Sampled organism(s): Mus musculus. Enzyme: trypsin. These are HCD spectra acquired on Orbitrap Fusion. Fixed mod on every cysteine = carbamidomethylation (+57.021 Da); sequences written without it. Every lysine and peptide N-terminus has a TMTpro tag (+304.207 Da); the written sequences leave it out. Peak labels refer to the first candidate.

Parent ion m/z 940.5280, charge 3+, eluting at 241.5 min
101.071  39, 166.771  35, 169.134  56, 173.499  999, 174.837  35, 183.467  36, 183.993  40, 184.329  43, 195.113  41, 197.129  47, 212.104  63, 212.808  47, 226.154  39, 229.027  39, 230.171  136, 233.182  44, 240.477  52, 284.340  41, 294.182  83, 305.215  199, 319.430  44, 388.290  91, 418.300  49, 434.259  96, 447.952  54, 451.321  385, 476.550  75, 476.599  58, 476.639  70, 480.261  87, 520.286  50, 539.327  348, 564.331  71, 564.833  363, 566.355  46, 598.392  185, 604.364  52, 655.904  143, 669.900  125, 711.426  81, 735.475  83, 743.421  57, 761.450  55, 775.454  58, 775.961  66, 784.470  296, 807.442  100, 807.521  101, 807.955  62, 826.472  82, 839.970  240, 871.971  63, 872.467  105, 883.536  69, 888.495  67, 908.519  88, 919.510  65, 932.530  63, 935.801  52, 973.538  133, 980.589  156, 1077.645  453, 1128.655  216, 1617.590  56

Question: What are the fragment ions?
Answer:
- 451.321: y1
- 598.392: y2
- 784.470: y3
- 883.536: y4
- 980.589: y5
- 1077.645: y6
- 539.327: y6(2+)
- 434.259: b1
- 1128.655: b4
- 564.833: b4(2+)
- 669.900: b6(2+)
- 743.421: b7(2+)
- 807.442: b8(2+)
- 871.971: b9(2+)
- 294.182: internal PPV
- 480.261: internal PPVW
- 101.071: imm(Q)
- 305.215: intact tag
- 872.467: b9(2+) M+1

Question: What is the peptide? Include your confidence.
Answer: EFKDPLM[+15.9949]QEPPVWFK
Probability: 99%

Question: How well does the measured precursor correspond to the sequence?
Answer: Computed m/z 940.5256, giving +2.6 ppm error.